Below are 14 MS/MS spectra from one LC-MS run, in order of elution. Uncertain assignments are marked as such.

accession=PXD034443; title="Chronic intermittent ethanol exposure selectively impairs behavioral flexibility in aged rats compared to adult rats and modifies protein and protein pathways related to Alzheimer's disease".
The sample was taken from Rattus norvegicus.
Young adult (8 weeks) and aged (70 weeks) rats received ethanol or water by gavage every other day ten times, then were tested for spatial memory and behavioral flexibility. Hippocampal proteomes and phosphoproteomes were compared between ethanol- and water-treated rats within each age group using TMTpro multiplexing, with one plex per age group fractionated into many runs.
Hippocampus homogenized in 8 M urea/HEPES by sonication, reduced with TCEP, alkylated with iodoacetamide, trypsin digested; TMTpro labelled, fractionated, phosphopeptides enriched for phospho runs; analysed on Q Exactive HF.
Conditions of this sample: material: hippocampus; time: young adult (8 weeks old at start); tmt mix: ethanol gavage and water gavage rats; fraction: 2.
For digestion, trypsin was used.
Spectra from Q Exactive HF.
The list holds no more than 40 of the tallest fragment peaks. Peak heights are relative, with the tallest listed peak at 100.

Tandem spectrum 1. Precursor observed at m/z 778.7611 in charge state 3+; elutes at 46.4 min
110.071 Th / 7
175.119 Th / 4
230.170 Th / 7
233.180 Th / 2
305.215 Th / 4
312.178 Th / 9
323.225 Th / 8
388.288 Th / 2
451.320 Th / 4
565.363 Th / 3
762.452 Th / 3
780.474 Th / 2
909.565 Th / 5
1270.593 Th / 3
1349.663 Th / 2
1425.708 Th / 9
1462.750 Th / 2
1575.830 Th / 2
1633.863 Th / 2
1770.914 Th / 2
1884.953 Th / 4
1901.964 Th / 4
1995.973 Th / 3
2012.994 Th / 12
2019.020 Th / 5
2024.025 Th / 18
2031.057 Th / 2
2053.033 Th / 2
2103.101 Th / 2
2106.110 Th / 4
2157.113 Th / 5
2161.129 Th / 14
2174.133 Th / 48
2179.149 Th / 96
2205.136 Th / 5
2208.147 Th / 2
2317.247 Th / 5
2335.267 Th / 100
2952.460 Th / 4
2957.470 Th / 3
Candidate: (tmtpro)-K(tmtpro)GDEC(cam)ELLGHNK(tmtpro) plus a sodium ion in place of a proton (+21.982 Da), site not determined - about even, 40%; else other - about even, 60%
Annotation: 451.320: y1+; 565.363: y2+; 1425.708: y9+; 909.565: b3+; 1349.663: b6+; 1462.750: b7+; 1575.830: b8+; 110.071: Imm-H; 305.215: cleaved tag

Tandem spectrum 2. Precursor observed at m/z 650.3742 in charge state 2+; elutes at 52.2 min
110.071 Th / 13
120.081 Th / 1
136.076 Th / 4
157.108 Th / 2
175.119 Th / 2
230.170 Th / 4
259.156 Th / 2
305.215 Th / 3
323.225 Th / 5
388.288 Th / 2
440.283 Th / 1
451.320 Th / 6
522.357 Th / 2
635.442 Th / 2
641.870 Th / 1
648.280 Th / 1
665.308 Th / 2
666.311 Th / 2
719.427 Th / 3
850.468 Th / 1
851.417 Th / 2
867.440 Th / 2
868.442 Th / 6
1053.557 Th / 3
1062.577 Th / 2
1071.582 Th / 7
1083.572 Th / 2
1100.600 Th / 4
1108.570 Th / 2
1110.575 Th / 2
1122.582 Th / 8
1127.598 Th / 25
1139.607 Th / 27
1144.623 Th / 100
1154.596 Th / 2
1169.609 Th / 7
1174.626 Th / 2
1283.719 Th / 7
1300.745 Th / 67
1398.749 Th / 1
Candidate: RFTMELAK(tmtpro) - about even, 60%; else other - about even, 40%
Annotation: 451.320: y1+; 522.357: y2+; 635.442: y3+; 665.308: b5+; 648.280: b5-NH3+; 641.870: parent-NH3++; 120.081: Imm-F; 305.215: cleaved tag

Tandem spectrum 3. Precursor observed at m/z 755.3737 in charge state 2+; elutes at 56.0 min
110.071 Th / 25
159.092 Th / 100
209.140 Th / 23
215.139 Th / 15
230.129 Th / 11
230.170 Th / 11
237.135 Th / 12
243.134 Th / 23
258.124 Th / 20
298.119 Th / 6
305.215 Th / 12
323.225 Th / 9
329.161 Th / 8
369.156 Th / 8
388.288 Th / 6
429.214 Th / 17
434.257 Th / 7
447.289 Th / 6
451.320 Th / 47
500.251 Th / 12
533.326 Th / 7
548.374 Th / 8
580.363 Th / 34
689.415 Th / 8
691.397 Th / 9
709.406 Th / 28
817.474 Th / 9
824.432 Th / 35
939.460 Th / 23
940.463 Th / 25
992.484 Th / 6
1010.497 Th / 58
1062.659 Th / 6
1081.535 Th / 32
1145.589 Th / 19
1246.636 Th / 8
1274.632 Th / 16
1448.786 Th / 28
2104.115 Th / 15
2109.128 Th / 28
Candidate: LEWAADDEEK(tmtpro) - almost certain, 99%
Annotation: 451.320: y1+; 580.363: y2+; 709.406: y3+; 824.432: y4+; 939.460: y5+; 1010.497: y6+; 1081.535: y7+; 243.134: b2+; 429.214: b3+; 500.251: b4+; 691.397: y3-H2O+; 992.484: y6-H2O+; 215.139: a2+; 230.129: internal-WA-CO; 258.124: internal-WA; 329.161: internal-WAA; 159.092: Imm-W; 305.215: cleaved tag; 940.463: y5+ isotope

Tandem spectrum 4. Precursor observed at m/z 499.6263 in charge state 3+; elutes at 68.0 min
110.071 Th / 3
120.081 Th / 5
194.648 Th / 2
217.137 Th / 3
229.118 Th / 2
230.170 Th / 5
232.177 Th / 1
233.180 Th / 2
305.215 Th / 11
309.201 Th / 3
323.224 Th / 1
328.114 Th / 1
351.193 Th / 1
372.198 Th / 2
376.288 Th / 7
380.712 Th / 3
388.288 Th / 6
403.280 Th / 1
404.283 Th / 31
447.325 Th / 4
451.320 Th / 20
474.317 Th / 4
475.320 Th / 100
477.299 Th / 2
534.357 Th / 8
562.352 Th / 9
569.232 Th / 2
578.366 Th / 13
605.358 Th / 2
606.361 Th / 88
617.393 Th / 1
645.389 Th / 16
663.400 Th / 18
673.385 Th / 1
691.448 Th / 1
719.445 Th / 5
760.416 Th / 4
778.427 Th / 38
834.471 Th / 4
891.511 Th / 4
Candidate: (tmtpro)-VAMIDET(-h2o)K(tmtpro) - highly likely, 85%; else other - less likely, 15%
Annotation: 451.320: y1+; 534.357: y2+; 663.400: y3+; 778.427: y4+; 891.511: y5+; 404.283: b1+; 475.320: b2+; 606.361: b3+; 719.445: b4+; 834.471: b5+; 645.389: y3-H2O+; 760.416: y4-H2O+; 380.712: y4-H2O++; 376.288: a1+; 447.325: a2+; 578.366: a3+; 691.448: a4+; 229.118: internal-ID; 328.114: internal-DET(-h2o); 305.215: cleaved tag

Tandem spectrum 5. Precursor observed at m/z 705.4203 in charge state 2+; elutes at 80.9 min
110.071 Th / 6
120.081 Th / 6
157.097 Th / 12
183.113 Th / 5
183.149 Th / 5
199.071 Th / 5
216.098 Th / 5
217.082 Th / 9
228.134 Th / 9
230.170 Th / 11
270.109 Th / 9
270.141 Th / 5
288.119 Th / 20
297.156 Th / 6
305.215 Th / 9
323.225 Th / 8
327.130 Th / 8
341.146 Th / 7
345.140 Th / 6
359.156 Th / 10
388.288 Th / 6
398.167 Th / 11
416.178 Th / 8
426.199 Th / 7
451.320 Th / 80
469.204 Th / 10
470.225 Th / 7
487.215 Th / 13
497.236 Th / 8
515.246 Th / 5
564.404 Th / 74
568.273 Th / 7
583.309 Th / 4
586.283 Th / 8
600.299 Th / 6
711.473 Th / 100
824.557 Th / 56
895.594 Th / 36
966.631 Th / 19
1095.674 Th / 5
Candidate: VGASEAALFLK(tmtpro) - almost certain, 99%
Annotation: 451.320: y1+; 564.404: y2+; 711.473: y3+; 824.557: y4+; 895.594: y5+; 966.631: y6+; 1095.674: y7+; 157.097: b2+; 228.134: b3+; 515.246: b6+; 586.283: b7+; 297.156: b4-H2O+; 426.199: b5-H2O+; 497.236: b6-H2O+; 568.273: b7-H2O+; 199.071: internal-SE-H2O; 216.098: internal-GAS; 217.082: internal-SE; 270.109: internal-ASE-H2O; 288.119: internal-ASE; 345.140: internal-GASE; 359.156: internal-ASEA; 120.081: Imm-F; 305.215: cleaved tag

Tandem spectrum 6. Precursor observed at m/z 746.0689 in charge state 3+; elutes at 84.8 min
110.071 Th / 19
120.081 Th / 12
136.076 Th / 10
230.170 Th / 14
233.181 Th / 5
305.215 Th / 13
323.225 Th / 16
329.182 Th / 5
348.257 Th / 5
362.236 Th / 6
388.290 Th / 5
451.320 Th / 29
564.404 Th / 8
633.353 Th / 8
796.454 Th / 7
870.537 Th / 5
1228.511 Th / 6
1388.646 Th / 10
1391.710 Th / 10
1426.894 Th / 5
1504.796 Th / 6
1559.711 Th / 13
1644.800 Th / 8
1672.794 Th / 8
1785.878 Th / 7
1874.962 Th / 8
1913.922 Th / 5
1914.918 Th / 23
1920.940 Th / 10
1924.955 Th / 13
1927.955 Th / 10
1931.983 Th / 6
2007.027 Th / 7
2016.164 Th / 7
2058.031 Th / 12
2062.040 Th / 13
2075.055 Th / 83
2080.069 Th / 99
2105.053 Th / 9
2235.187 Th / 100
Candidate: (tmtpro)-GPC(cam)IIYNEDNGIIK(tmtpro) and a sodium ion in place of a proton (+21.982 Da), position not fixed by the fragments - highly likely, 90%
Annotation: 451.320: y1+; 564.404: y2+; 1391.710: y9+; 1504.796: y10+; 1874.962: y13+; 362.236: b1+; 1388.646: b9+; 1559.711: b11+; 1672.794: b12+; 1785.878: b13+; 1644.800: a12+; 136.076: Imm-Y; 305.215: cleaved tag

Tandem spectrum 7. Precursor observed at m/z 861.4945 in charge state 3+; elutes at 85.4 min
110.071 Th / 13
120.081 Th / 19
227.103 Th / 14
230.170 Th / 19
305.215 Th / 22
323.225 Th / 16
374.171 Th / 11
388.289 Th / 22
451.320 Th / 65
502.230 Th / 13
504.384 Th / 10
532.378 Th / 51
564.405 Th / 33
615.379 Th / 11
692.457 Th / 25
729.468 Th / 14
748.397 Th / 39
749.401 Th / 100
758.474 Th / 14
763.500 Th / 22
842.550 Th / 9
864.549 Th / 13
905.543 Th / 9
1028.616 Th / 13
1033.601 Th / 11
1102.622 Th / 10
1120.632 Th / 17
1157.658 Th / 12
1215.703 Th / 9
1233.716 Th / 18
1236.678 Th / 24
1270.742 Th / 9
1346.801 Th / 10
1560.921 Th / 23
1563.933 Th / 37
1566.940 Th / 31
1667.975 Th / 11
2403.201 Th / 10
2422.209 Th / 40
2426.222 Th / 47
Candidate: K(tmtpro)VPEFQSLIGEDATAQLK(tmtpro) - almost certain, 99%
Annotation: 451.320: y1+; 564.405: y2+; 692.457: y3+; 763.500: y4+; 864.549: y5+; 1236.678: y9+; 532.378: b2+; 758.474: b4+; 905.543: b5+; 1033.601: b6+; 1120.632: b7+; 1233.716: b8+; 1346.801: b9+; 1102.622: b7-H2O+; 1215.703: b8-H2O+; 504.384: a2+; 227.103: internal-PE; 374.171: internal-PEF; 502.230: internal-PEFQ; 120.081: Imm-F; 305.215: cleaved tag

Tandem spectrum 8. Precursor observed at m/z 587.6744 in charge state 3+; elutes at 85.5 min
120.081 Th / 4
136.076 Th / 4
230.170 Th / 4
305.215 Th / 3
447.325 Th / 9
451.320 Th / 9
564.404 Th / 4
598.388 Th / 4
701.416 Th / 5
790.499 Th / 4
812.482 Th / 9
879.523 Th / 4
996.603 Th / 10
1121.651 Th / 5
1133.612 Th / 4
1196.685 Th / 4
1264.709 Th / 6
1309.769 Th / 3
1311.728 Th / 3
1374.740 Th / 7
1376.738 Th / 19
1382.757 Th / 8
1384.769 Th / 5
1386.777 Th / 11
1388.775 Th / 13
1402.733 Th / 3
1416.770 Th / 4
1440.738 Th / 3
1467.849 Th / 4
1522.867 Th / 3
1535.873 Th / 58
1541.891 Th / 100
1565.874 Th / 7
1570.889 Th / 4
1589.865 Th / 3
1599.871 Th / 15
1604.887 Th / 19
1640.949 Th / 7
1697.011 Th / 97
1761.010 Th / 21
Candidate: (tmtpro)-M(ox)IAEAIPELK(tmtpro) with a sodium ion in place of a proton (+21.982 Da); the site is not settled - about even, 40%; else other - about even, 60%
Annotation: 451.320: y1+; 564.404: y2+; 790.499: y4+; 1196.685: y8+; 1309.769: y9+; 1133.612: b8-CH4SO+; 1761.010: parent+; 305.215: cleaved tag

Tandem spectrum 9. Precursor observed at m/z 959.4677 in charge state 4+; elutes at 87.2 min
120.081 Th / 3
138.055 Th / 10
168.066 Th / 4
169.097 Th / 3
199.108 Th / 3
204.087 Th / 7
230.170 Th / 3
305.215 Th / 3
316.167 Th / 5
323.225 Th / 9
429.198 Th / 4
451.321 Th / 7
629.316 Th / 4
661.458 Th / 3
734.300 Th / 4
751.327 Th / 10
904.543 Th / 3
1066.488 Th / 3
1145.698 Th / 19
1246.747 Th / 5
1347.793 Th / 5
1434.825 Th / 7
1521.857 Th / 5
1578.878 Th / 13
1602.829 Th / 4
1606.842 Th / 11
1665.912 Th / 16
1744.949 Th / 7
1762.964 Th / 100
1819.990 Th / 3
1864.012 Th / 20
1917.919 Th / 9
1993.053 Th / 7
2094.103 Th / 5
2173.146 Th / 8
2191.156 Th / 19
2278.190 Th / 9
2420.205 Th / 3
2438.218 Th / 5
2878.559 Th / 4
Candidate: SGSEYNLPAFMSLC(cam)SPTETPSGSSTTPSSGRPLK(tmtpro) - almost certain, 99%
Annotation: 451.321: y1+; 661.458: y3+; 1145.698: y8+; 1246.747: y9+; 1347.793: y10+; 1434.825: y11+; 1521.857: y12+; 1578.878: y13+; 1665.912: y14+; 1762.964: y15+; 1864.012: y16+; 1993.053: y17+; 2094.103: y18+; 2191.156: y19+; 2278.190: y20+; 2438.218: y21+; 751.327: b7+; 1066.488: b10+; 1744.949: y15-H2O+; 2173.146: y19-H2O+; 2420.205: y21-H2O+; 734.300: b7-NH3+; 1917.919: parent++; 169.097: internal-PA; 199.108: internal-PT; 316.167: internal-PAF; 429.198: internal-PTET; 120.081: Imm-F; 305.215: cleaved tag

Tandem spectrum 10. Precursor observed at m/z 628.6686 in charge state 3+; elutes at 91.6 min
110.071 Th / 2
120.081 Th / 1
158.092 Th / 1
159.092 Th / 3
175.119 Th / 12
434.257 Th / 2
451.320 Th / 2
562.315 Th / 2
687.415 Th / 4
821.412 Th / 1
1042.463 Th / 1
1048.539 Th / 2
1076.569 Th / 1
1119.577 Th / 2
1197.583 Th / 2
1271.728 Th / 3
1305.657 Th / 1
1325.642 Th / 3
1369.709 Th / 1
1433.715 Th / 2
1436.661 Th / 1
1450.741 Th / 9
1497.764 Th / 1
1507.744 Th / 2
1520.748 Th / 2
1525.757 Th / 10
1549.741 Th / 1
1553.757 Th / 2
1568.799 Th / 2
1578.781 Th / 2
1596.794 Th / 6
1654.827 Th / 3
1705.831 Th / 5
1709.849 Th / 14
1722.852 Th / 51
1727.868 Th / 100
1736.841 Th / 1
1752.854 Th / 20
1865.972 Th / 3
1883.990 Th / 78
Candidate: (tmtpro)-EQWANLEQLSAIR + a sodium ion in place of a proton (+21.982 Da) (site open) - highly likely, 90%
Annotation: 175.119: y1+; 687.415: y6+; 1450.741: y12+; 434.257: b1+; 562.315: b2+; 1197.583: b7+; 1325.642: b8+; 1525.757: b10+; 1596.794: b11+; 158.092: y1-NH3+; 821.412: y7-NH3+; 1048.539: y9-NH3+; 1119.577: y10-NH3+; 1305.657: y11-NH3+; 1433.715: y12-NH3+; 1507.744: b10-H2O+; 1578.781: b11-H2O+; 1497.764: a10+; 1568.799: a11+; 1883.990: parent+; 159.092: Imm-W

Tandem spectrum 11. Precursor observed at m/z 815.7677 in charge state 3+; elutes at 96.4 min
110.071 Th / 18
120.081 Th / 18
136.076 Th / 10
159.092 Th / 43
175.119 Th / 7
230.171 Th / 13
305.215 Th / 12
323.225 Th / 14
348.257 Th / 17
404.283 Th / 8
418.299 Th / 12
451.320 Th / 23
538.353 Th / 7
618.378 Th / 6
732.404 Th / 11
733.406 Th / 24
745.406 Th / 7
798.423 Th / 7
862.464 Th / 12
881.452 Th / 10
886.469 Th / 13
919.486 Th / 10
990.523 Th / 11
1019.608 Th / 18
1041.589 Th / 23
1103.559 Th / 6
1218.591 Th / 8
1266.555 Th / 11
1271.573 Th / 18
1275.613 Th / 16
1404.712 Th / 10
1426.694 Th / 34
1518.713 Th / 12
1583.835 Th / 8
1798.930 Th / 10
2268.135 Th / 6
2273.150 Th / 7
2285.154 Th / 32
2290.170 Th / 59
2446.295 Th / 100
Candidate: (tmtpro)-LGASNDWQLDPAELASK(tmtpro) and a sodium ion in place of a proton (+21.982 Da), position not fixed by the fragments - about even, 40%; else other - about even, 60%
Annotation: 451.320: y1+; 538.353: y2+; 1019.608: y7+; 1583.835: y11+; 418.299: b1+; 862.464: b6+; 1426.694: b10+; 159.092: Imm-W; 305.215: cleaved tag

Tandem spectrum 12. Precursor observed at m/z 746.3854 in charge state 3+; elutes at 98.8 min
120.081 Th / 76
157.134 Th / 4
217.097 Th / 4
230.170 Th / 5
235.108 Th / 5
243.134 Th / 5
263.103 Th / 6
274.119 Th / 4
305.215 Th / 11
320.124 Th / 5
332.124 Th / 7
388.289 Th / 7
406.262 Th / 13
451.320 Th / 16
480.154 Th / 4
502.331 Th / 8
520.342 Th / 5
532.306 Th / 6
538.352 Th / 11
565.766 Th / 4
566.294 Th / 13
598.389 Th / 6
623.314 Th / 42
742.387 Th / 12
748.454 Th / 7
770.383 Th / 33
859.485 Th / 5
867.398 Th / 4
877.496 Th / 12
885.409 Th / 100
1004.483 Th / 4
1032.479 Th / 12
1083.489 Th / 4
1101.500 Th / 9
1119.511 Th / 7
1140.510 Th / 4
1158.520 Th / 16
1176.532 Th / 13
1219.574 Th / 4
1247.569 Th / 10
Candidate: (tmtpro)-TC(cam)GFDFSGALEDIS(-h2o)K(tmtpro) - about even, 60%; else (tmtpro)-TC(cam)GFDFSGALED(-h2o)ISK(tmtpro) - less likely, 25%; else other - less likely, 15%
The peaks do not settle the modification site.
Annotation, assuming the first: 451.320: y1+; 520.342: y2+; 748.454: y4+; 877.496: y5+; 406.262: b1+; 566.294: b2+; 623.314: b3+; 770.383: b4+; 885.409: b5+; 1032.479: b6+; 1119.511: b7+; 1176.532: b8+; 1247.569: b9+; 502.331: y2-H2O+; 859.485: y5-H2O+; 867.398: b5-H2O+; 1101.500: b7-H2O+; 1158.520: b8-H2O+; 742.387: a4+; 1004.483: a6+; 1219.574: a9+; 217.097: internal-FS-H2O; 235.108: internal-FS; 243.134: internal-LE; 263.103: internal-FD; 320.124: internal-GFD; 480.154: internal-C(cam)GFD; 120.081: Imm-F; 305.215: cleaved tag

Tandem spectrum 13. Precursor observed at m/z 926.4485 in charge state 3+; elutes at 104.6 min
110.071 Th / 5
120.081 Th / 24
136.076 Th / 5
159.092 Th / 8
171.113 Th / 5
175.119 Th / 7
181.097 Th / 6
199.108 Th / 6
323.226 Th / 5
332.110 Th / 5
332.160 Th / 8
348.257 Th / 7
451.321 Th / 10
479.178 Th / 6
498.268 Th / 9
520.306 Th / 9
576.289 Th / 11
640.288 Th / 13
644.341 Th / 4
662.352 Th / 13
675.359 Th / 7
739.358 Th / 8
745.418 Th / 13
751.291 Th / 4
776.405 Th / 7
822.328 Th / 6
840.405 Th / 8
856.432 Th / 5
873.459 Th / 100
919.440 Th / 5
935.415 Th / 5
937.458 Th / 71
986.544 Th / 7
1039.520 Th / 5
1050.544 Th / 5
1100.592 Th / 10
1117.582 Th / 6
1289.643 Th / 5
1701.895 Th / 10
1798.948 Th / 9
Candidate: TTFVNVIASGQFSEDMIPTVGFNM(ox)R - highly likely, 90%
Annotation: 175.119: y1+; 640.288: y5+; 739.358: y6+; 840.405: y7+; 937.458: y8+; 1050.544: y9+; 662.352: b6+; 576.289: y5-CH4SO+; 675.359: y6-CH4SO+; 776.405: y7-CH4SO+; 873.459: y8-CH4SO+; 919.440: y8-H2O+; 986.544: y9-CH4SO+; 1117.582: y10-CH4SO+; 332.160: b3-H2O+; 644.341: b6-H2O+; 332.110: internal-SED; 479.178: internal-FSED; 120.081: Imm-F

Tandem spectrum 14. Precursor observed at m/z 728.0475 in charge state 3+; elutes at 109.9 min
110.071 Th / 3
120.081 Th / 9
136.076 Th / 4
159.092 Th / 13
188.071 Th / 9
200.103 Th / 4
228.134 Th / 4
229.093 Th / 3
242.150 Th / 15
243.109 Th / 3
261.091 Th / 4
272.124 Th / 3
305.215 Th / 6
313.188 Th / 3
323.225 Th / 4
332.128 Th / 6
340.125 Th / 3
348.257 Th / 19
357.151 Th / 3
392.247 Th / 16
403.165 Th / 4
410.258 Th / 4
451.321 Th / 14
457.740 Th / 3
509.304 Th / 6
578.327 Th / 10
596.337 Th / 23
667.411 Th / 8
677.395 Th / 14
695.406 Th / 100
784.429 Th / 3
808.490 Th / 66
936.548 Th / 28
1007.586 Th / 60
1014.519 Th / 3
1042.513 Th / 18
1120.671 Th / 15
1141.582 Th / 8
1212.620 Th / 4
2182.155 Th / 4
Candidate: (tmtpro)-GFSVLQAIMEAAVQNNW - highly likely, 90%
Annotation: 509.304: b2+; 596.337: b3+; 695.406: b4+; 808.490: b5+; 936.548: b6+; 1007.586: b7+; 1120.671: b8+; 578.327: b3-H2O+; 677.395: b4-H2O+; 667.411: a4+; 200.103: internal-QA; 228.134: internal-VQ; 229.093: internal-NN; 242.150: internal-LQ; 243.109: internal-QN; 261.091: internal-ME; 272.124: internal-EAA; 313.188: internal-LQA; 332.128: internal-MEA; 357.151: internal-QNN; 403.165: internal-MEAA; 120.081: Imm-F; 159.092: Imm-W; 305.215: cleaved tag